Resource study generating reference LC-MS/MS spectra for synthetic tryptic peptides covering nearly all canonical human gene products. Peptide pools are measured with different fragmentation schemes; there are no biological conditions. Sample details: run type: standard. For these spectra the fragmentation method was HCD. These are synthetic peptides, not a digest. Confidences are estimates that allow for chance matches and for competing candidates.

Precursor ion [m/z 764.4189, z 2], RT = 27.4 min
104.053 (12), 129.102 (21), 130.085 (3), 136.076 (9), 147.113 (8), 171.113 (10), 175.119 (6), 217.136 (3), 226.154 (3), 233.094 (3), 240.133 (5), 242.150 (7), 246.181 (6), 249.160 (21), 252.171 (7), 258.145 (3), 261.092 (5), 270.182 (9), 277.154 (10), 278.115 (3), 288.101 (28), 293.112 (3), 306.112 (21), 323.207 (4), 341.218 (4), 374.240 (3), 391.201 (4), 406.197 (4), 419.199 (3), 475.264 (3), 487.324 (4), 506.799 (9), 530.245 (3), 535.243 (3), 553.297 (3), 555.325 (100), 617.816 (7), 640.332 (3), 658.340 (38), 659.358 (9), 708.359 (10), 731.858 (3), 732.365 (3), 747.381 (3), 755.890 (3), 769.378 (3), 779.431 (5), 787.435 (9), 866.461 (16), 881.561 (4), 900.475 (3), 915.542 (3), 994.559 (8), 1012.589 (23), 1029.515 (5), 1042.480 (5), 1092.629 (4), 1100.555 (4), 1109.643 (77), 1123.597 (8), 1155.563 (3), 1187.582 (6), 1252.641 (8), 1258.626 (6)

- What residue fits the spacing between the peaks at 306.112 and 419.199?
  The residue matching the gap of 113.087 is leucine or isoleucine (L/I), residue mass 113.084.

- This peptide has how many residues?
  A total of 15 residues.

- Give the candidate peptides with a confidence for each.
  SSMLPPKQALASAAR (prob. 99%)

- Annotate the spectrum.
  {"104.053": "Imm-M", "175.119": "y1", "226.154": "internal PK", "278.115": "a3", "288.101": "b3-H2O", "306.112": "b3", "323.207": "internal PPK", "391.201": "a4", "419.199": "b4", "475.264": "y5", "506.799": "y10^2+", "555.325": "y11^2+", "787.435": "y8", "915.542": "y9", "1012.589": "y10", "1109.643": "y11"}

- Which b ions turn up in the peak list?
  b3 and b4.

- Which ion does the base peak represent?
  m/z 555.325 is labelled y11^2+, which refers to the last 11 residues (PPKQALASAAR), charge 2+.

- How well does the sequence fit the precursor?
  Using the theoretical m/z of 764.4192, one obtains an error of -0.4 ppm.